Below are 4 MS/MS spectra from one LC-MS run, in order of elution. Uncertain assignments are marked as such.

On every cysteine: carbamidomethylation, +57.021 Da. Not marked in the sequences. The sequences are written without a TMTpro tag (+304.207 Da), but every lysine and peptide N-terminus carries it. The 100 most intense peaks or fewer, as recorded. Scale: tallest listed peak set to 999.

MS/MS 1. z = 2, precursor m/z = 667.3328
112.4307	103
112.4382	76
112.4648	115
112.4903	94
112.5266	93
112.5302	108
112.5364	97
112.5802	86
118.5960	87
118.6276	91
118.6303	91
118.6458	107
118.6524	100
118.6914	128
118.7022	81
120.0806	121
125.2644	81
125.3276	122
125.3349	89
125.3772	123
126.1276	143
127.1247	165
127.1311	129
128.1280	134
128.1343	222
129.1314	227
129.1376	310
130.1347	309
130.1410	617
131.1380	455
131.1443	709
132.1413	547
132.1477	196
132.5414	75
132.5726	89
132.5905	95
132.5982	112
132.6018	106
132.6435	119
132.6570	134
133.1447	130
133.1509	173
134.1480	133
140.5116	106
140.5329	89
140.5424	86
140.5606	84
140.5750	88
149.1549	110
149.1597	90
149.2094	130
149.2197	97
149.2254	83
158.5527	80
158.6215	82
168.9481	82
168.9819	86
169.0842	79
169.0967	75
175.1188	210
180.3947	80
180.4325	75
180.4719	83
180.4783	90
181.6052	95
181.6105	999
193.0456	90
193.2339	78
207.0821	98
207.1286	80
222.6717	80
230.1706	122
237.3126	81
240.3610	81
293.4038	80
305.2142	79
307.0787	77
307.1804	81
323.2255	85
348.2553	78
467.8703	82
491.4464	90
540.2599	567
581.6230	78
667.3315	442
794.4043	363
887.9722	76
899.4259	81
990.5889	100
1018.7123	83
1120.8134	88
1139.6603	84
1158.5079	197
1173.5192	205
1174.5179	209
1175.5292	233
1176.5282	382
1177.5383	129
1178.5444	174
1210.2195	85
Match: ATAMDFSMR (confidence 40%); alternatively something unlisted (confidence 60%)
Neutral mass: 1332.651 Da
Explained peaks:
175.1188  y_1
540.2599  y_4
794.4043  b_5
348.2553  a_1
667.3315  p++
120.0806  immonium F
305.2142  tag ion
126.1276  reporter
127.1247  reporter
127.1311  reporter
128.1280  reporter
128.1343  reporter
129.1314  reporter
129.1376  reporter
130.1347  reporter
130.1410  reporter
131.1380  reporter
131.1443  reporter
132.1413  reporter
132.1477  reporter
133.1447  reporter
133.1509  reporter
134.1480  reporter

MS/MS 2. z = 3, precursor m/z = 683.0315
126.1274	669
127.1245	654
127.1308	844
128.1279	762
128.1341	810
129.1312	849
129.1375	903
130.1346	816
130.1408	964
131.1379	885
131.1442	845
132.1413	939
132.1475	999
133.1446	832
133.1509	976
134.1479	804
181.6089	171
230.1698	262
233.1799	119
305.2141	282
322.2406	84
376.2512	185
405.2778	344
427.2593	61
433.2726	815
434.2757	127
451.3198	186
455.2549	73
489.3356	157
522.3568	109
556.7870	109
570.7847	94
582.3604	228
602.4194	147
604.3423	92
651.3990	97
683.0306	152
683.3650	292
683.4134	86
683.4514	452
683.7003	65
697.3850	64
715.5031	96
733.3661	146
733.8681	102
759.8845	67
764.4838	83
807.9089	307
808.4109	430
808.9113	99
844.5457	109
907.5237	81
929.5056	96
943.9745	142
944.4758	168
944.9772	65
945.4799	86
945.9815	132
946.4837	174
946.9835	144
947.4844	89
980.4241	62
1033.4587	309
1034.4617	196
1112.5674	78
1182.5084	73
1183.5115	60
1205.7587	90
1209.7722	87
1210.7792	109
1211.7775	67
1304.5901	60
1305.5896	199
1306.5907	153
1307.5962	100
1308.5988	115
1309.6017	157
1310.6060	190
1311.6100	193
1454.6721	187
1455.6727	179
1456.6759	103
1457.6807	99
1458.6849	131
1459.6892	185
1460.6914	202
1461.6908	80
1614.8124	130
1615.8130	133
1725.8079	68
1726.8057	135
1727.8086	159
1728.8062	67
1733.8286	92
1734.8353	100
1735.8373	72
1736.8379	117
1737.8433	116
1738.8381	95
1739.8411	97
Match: QPPSQFEPLDMK with a sodium ion in place of a proton (+21.982 Da); the site is not settled (confidence 90%)
Species: Homo sapiens | Neutral mass: 2046.073 Da
Explained peaks:
451.3198  y_1
582.3604  y_2
697.3850  y_3
907.5237  y_5
1614.8124  y_11
807.9089  y_11++
433.2726  b_1
405.2778  a_1
683.0306  p+++
305.2141  tag ion
126.1274  reporter
127.1245  reporter
127.1308  reporter
128.1279  reporter
128.1341  reporter
129.1312  reporter
129.1375  reporter
130.1346  reporter
130.1408  reporter
131.1379  reporter
131.1442  reporter
132.1413  reporter
132.1475  reporter
133.1446  reporter
133.1509  reporter
134.1479  reporter
434.2757  b_1 M+1
683.3650  p+++ M+1
683.7003  p+++ M+2
808.4109  y_11++ M+1
808.9113  y_11++ M+2
1615.8130  y_11 M+1

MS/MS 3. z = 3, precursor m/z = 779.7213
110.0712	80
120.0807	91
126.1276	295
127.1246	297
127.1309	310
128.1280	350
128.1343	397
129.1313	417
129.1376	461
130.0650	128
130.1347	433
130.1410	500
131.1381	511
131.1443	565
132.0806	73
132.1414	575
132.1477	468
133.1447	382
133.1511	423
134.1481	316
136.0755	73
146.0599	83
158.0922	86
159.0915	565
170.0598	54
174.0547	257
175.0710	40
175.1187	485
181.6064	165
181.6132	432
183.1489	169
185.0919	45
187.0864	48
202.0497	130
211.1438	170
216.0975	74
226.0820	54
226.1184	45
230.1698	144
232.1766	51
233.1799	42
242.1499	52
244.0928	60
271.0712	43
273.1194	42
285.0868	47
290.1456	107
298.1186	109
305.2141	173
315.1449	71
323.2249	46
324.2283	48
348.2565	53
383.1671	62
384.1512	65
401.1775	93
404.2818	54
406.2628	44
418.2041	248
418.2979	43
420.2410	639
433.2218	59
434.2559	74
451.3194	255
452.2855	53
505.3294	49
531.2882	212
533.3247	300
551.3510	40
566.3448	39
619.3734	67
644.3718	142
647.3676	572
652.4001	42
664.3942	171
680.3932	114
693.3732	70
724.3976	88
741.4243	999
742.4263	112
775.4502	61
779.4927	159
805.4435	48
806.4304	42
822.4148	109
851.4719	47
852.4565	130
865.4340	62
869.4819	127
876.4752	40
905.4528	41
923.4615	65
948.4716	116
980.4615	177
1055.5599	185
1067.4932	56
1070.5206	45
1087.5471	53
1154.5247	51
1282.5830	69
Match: DINW[Dioxidation]DSSQWQPLIQDR (confidence 90%)
Bond coverage: 15 of 15 | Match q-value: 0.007 | Species: Homo sapiens | Neutral mass: 2336.142 Da
Explained peaks:
175.1187  y_1
290.1456  y_2
418.2041  y_3
531.2882  y_4
644.3718  y_5
741.4243  y_6
869.4819  y_7
1055.5599  y_8
420.2410  b_1
533.3247  b_2
647.3676  b_3
865.4340  b_4
980.4615  b_5
1067.4932  b_6
1154.5247  b_7
1282.5830  b_8
158.0922  y_1-NH3
273.1194  y_2-NH3
401.1775  y_3-NH3
724.3976  y_6-NH3
851.4719  y_7-H2O
852.4565  y_7-NH3
505.3294  a_2
619.3734  a_3
175.0710  int(SS)
183.1489  int(PL-CO)
211.1438  int(PL)
216.0975  int(SQ)
226.1184  int(QP)
242.1499  int(IQ)
244.0928  int(QD)
315.1449  int(QW)
324.2283  int(PLI)
452.2855  int(QPLI)
159.0915  immonium W
305.2141  tag ion
126.1276  reporter
127.1246  reporter
127.1309  reporter
128.1280  reporter
128.1343  reporter
129.1313  reporter
129.1376  reporter
130.1347  reporter
130.1410  reporter
131.1381  reporter
131.1443  reporter
132.1414  reporter
132.1477  reporter
133.1447  reporter
133.1511  reporter
134.1481  reporter
742.4263  y_6 M+1

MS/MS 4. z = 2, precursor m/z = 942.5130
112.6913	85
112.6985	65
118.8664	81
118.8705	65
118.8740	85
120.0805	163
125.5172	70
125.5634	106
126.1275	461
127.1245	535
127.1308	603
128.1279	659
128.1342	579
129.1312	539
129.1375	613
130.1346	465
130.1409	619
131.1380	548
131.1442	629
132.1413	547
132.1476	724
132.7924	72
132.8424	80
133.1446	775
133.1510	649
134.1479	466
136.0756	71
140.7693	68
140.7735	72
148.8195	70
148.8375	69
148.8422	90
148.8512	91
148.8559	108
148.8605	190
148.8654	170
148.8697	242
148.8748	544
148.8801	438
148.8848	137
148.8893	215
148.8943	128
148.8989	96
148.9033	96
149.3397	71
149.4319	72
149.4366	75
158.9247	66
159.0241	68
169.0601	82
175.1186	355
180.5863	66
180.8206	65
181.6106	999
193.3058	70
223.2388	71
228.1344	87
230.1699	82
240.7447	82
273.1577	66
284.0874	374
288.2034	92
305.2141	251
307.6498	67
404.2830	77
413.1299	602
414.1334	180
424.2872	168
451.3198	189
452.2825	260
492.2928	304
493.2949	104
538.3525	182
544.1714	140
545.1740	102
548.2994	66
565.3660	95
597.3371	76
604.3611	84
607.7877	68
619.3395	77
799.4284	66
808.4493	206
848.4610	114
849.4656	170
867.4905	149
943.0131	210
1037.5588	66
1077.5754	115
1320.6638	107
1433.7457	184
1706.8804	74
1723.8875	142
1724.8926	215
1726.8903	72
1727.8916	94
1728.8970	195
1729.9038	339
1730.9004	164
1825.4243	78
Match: FLNEVEVQEGFLR (confidence 90%)
Bond coverage: 7 of 12 | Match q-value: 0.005 | Species: Homo sapiens | Neutral mass: 1883.011 Da
Explained peaks:
175.1186  y_1
288.2034  y_2
492.2928  y_4
848.4610  y_7
452.2825  b_1
565.3660  b_2
808.4493  b_4
424.2872  a_1
120.0805  immonium F
305.2141  tag ion
126.1275  reporter
127.1245  reporter
127.1308  reporter
128.1279  reporter
128.1342  reporter
129.1312  reporter
129.1375  reporter
130.1346  reporter
130.1409  reporter
131.1380  reporter
131.1442  reporter
132.1413  reporter
132.1476  reporter
133.1446  reporter
133.1510  reporter
134.1479  reporter
493.2949  y_4 M+1

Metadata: The analysed material came from Homo sapiens. Conditions of this sample: material: Merkel cell carcinoma cells. Proteolysis was carried out with trypsin. Spectra were acquired by HCD fragmentation; the instrument was Orbitrap Eclipse.